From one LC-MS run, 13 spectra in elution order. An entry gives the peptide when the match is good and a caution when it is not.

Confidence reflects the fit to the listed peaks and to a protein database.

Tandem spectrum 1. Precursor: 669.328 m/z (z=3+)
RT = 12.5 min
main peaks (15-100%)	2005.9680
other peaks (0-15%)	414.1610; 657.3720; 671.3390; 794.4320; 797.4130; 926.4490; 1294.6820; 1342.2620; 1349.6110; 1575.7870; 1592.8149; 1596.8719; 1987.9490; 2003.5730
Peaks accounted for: -
Match: no reliable match

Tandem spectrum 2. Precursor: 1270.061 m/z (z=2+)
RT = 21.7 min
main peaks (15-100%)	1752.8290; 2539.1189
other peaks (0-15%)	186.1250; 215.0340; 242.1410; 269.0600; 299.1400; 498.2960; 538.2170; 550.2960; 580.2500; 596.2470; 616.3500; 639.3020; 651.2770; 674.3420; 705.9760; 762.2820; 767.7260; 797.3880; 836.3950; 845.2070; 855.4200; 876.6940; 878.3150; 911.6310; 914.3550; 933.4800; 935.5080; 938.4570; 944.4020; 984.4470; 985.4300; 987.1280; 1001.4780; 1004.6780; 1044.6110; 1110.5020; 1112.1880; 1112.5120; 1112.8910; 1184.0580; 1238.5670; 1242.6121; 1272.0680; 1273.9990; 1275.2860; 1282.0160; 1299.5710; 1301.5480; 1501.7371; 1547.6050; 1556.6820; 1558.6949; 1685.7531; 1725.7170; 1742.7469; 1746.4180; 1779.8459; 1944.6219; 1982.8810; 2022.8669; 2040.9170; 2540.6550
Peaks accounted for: -
Match: none found

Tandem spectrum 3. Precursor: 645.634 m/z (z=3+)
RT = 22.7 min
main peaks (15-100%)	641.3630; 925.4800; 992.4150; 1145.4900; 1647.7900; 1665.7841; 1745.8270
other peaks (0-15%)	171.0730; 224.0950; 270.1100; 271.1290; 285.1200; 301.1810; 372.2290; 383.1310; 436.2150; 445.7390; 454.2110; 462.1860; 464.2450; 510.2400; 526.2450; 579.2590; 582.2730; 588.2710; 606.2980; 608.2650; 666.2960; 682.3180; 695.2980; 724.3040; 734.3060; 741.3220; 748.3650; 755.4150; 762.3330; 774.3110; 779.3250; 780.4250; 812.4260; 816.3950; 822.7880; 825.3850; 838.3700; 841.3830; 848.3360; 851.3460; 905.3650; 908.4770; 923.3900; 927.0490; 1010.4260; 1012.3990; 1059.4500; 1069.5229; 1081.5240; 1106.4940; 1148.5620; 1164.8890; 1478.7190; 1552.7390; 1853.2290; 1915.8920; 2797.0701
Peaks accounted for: 270.1100 b3; 285.1200 int. P[Oxidation]GN; 372.2290 y4; 608.2650 b7; 641.3630 y7; 748.3650 y17²⁺; 755.4150 y8; 779.3250 b9; 812.4260 y9; 905.3650 b11-H2O; 923.3900 b11; 925.4800 y10; 992.4150 b12-H2O; 1010.4260 b12; 1069.5229 y12; 1552.7390 y18; 1647.7900 y19-H2O; 1665.7841 y19; 1745.8270 y20-NH3
Match: DGPP[Oxidation]GPAGNSGSP[Oxidation]GNP[Oxidation]GVAGPK
Conf.: likely

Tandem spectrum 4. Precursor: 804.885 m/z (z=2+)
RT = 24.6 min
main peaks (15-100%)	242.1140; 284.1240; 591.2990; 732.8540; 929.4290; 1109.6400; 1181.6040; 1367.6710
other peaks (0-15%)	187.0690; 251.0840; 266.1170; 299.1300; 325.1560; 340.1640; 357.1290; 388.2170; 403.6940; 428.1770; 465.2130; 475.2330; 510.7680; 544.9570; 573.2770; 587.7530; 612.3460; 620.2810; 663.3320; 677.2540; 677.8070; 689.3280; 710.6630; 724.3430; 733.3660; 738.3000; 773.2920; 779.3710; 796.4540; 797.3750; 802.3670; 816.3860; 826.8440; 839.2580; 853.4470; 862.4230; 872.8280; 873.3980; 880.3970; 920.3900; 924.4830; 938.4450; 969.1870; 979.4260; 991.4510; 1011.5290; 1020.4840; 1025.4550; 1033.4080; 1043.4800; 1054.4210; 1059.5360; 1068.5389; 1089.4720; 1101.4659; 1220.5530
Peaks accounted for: 242.1140 b3; 284.1240 int. PGE; 299.1300 b4; 428.1770 b5; 591.2990 y13²⁺; 612.3460 y6; 724.3430 y16-NH3²⁺; 732.8540 y16²⁺; 738.3000 b9-H2O; 853.4470 y9; 924.4830 y10; 979.4260 b12-H2O; 1011.5290 y11; 1068.5389 y12; 1181.6040 y13; 1367.6710 y15
Match: GSPGEP[Oxidation]GSAGP[Oxidation]AGPP[Oxidation]GLR
Conf.: likely

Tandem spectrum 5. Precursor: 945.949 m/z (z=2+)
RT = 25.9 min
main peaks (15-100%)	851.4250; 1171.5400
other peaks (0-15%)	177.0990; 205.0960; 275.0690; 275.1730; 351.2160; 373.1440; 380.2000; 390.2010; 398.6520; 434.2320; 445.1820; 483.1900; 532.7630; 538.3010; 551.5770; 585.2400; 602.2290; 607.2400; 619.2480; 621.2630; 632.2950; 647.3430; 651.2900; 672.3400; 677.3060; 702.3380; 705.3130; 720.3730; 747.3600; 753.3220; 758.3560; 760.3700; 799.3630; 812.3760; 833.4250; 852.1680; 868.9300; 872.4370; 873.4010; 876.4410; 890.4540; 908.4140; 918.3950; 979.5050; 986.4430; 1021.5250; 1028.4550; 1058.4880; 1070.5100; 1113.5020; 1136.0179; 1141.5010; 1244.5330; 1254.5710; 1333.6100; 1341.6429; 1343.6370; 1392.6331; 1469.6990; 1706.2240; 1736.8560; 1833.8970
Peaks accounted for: 720.3730 b8; 760.3700 y8; 812.3760 y17²⁺; 833.4250 b9; 868.9300 y18²⁺; 872.4370 b10-H2O; 873.4010 y9; 890.4540 b10; 1058.4880 y11; 1171.5400 y12; 1341.6429 y14; 1343.6370 b15-NH3; 1469.6990 y15; 1736.8560 y18; 1833.8970 y19
Match: GPP[Oxidation]GPQGLP[Oxidation]GQP[Oxidation]GTAGEP[Oxidation]GR
Conf.: unlikely

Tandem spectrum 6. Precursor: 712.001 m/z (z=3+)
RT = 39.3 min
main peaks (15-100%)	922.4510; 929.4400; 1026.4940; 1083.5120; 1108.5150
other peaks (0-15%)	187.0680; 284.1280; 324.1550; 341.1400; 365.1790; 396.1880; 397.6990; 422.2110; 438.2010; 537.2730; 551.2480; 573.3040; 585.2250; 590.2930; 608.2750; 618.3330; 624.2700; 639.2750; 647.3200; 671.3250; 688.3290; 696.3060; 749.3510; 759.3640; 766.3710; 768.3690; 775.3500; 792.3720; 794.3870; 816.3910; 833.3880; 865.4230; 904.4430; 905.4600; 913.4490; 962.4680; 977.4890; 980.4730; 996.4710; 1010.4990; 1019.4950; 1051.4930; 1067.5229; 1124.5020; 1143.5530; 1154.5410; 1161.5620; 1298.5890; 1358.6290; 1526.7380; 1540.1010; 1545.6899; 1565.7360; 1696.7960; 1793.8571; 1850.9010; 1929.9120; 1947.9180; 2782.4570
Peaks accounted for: 187.0680 b2; 284.1280 b3; 341.1400 b4; 396.1880 int. P[Oxidation]GPAG; 438.2010 b5; 551.2480 b6; 573.3040 y6; 608.2750 b7; 688.3290 y7; 759.3640 y8; 792.3720 y18²⁺; 816.3910 y9; 833.3880 b10; 929.4400 y10; 980.4730 b11; 1026.4940 y11; 1051.4930 b12; 1083.5120 y12; 1108.5150 b13; 1154.5410 y13; 1358.6290 y15; 1526.7380 y17; 1565.7360 y18-H2O; 1696.7960 y19; 1793.8571 y20; 1850.9010 y21; 1929.9120 y22-H2O; 1947.9180 y22
Match: GEPGPP[Oxidation]GPAGFAGPP[Oxidation]GADGQP[Oxidation]GAK
Conf.: likely

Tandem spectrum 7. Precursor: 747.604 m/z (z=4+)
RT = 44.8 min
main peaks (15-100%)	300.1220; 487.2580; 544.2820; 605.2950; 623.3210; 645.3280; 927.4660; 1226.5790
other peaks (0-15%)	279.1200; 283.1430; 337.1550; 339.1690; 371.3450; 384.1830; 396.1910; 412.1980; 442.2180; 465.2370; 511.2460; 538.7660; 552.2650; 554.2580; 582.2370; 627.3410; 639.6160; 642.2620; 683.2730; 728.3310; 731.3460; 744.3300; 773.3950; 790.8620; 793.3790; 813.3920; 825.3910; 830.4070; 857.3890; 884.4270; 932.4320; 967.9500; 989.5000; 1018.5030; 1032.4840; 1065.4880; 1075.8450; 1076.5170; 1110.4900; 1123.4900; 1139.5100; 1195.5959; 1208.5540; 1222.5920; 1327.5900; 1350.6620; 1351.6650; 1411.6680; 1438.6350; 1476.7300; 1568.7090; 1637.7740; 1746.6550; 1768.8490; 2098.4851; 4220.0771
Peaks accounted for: 283.1430 int. GPQ; 300.1220 int. GEP[Oxidation]; 339.1690 int. PP[Oxidation]GA; 396.1910 b5; 487.2580 y5; 544.2820 y6; 605.2950 b8-H2O; 623.3210 b8; 645.3280 y7; 773.3950 y8; 790.8620 y17²⁺; 793.3790 b10; 813.3920 y9-NH3; 830.4070 y9; 927.4660 y10; 1018.5030 b12; 1208.5540 y13-H2O; 1222.5920 b14; 1226.5790 y13; 1350.6620 b15; 1351.6650 b15 M+1; 1637.7740 y18
Match: GPP[Oxidation]GAVGAP[Oxidation]GPQGFQGPAGEP[Oxidation]GEPGQTGPAGSR
Conf.: unlikely

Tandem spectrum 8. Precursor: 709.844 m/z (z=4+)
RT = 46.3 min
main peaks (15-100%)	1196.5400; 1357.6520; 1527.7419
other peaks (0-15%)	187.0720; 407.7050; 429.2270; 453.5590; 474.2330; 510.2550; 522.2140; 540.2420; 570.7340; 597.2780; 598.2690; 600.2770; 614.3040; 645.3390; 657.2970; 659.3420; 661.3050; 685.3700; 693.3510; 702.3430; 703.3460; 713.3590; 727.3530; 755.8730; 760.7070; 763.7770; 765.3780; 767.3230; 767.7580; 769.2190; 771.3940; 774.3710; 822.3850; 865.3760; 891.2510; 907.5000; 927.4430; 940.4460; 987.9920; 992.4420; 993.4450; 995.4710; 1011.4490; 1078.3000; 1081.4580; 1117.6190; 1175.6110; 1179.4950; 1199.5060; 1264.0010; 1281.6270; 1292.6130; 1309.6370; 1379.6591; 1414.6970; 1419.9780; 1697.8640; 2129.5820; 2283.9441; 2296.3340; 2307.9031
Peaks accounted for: 187.0720 b2; 474.2330 y4; 540.2420 b6; 600.2770 int. PP[Oxidation]GFQG; 659.3420 y6; 755.8730 y16-NH3²⁺; 927.4430 y9-NH3; 993.4450 b11-H2O; 1011.4490 b11; 1179.4950 b13-NH3; 1196.5400 b13; 1281.6270 a14; 1292.6130 b14-NH3; 1309.6370 b14; 1414.6970 y15; 1527.7419 y16; 1697.8640 y18
Match: GEQGPAGPP[Oxidation]GFQGLP[Oxidation]GPSGTAGEVGKP[Oxidation]GER
Conf.: unlikely

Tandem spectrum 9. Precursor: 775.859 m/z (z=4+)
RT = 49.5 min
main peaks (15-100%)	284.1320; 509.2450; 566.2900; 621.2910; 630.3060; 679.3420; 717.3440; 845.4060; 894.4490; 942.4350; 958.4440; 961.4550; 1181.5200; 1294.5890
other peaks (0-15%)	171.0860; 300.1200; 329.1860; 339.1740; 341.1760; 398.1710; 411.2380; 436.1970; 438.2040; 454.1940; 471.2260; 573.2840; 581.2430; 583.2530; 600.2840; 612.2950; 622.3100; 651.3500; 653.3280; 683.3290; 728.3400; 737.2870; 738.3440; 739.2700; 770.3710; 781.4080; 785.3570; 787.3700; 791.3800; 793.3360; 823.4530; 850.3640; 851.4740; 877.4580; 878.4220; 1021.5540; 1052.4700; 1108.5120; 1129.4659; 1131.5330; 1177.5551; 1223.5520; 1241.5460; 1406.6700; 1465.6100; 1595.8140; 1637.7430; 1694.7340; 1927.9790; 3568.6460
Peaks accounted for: 300.1200 int. P[Oxidation]GE; 341.1760 b4; 454.1940 int. P[Oxidation]GEPG; 573.2840 y5; 600.2840 int. P[Oxidation]GPQGF; 621.2910 y13²⁺; 630.3060 y6; 651.3500 a8; 679.3420 b8; 717.3440 y7; 770.3710 y8-H2O; 845.4060 y9; 894.4490 y10-CH4SO; 958.4440 y10; 1131.5330 b13; 1223.5520 y13-H2O; 1241.5460 y13; 1406.6700 b15; 1637.7430 y17; 1694.7340 y18
Match: GLP[Oxidation]GPP[Oxidation]GAP[Oxidation]GPQGFQGPP[Oxidation]GEPGEP[Oxidation]GASGPM[Oxidation]GPR
Conf.: unlikely

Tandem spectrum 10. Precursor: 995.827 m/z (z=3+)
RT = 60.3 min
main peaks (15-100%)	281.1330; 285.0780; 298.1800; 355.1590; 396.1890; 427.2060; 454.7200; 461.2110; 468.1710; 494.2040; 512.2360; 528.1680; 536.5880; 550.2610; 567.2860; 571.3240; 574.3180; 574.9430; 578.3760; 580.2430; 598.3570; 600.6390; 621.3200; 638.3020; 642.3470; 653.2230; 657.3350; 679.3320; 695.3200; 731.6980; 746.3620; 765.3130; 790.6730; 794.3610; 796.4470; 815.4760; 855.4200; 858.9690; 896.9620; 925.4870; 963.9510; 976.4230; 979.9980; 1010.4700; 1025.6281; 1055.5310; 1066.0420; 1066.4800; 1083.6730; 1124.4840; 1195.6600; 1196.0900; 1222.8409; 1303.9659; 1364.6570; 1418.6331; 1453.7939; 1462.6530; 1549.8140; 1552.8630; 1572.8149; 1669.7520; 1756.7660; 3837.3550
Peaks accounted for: 815.4760 y9; 858.9690 y19-H2O²⁺; 979.9980 y22-NH3²⁺; 1010.4700 b11; 1025.6281 y11; 1195.6600 y13; 1418.6331 b16-H2O; 1549.8140 y17
Match: GDAGQP[Oxidation]GEKGPP[Oxidation]GAQGPP[Oxidation]GSP[Oxidation]GPLGIAGLTGAR
Conf.: unlikely

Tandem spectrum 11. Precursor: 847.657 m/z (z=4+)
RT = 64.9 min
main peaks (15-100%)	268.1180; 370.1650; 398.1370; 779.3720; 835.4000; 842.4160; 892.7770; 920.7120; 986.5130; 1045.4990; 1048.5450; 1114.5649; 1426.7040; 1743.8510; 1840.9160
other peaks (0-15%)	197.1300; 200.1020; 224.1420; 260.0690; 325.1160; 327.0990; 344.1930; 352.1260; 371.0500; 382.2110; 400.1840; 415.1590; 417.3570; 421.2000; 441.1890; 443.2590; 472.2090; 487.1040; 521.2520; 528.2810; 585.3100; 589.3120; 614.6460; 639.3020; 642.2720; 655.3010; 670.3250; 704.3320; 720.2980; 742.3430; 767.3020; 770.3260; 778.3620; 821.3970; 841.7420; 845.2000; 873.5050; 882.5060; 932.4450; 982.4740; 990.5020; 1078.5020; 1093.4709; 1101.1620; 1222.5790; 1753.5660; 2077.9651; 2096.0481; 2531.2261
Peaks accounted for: -
Match: unassigned

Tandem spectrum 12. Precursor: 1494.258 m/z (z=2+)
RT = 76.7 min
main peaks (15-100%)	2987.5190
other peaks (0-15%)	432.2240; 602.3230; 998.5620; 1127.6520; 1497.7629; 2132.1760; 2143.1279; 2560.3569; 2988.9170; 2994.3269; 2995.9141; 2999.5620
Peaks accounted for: 432.2240 y4; 602.3230 y6; 998.5620 y10; 2560.3569 y28; 2987.5190 precursor
Match: GPSGEP[Oxidation]GTTGPP[Oxidation]GTAGPQGLLGAP[Oxidation]GILGLP[Oxidation]GSR
Conf.: unlikely

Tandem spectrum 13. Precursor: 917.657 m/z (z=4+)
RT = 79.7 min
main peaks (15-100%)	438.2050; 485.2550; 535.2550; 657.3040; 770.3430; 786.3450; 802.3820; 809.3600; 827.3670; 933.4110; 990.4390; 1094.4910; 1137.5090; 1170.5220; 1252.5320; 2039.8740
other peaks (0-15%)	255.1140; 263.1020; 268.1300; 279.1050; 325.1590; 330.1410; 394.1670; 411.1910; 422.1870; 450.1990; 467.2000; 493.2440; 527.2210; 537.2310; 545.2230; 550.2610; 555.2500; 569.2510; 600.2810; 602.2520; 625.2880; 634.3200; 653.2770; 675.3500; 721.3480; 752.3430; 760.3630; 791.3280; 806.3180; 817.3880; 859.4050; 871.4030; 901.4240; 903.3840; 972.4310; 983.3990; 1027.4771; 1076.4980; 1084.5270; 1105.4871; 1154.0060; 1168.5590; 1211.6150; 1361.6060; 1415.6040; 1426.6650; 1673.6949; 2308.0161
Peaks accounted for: 263.1020 int. DF; 268.1300 int. GPP[Oxidation]; 330.1410 b4; 467.2000 y7²⁺; 485.2550 y3; 493.2440 int. PAGPP[Oxidation]G; 527.2210 b6-H2O; 535.2550 int. PP[Oxidation]GPP[Oxidation]G; 545.2230 b6; 569.2510 y9²⁺; 600.2810 y4; 602.2520 b7; 657.3040 y5; 752.3430 b9-H2O; 770.3430 b9; 786.3450 y6; 809.3600 b10-H2O; 827.3670 b10; 933.4110 y7; 972.4310 y8-H2O; 990.4390 y8; 1094.4910 b13; 1105.4871 y21²⁺; 1137.5090 y9; 1154.0060 y22²⁺; 1252.5320 y10; 1361.6060 b16; 1415.6040 y11; 1673.6949 y15; 2039.8740 y19
Match: GSQGSQGPAGPP[Oxidation]GPP[Oxidation]GPP[Oxidation]GPP[Oxidation]GVSGGGYDFGFEGDFYR
Conf.: possible
Lower-ranked matches: GSQGSQGPAGPP[Oxidation]GPP[Oxidation]GPP[Oxidation]GP[Oxidation]PGVSGGGYDFGFEGDFYR (unlikely)
Localization is not certain.

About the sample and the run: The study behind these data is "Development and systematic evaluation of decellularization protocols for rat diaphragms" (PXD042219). The biological source of the sample is Rattus norvegicus. The study compares decellularization protocols for rat diaphragms using 1% or 0.1% sodium dodecyl sulfate or 4% sodium deoxycholate, applied by orbital shaking or retrograde perfusion through the vena cava. Decellularized matrices were assessed by DNA quantification, biomechanics, histology, electron microscopy and proteomics. About 5 mg decellularized diaphragm tissue was homogenized and lyophilized, then digested by filter-aided sample preparation (FASP). Nano-LC (UltiMate 3000) coupled to an ESI-QTOF Impact II mass spectrometer. Protein cleavage by trypsin. The instrument used was impact II.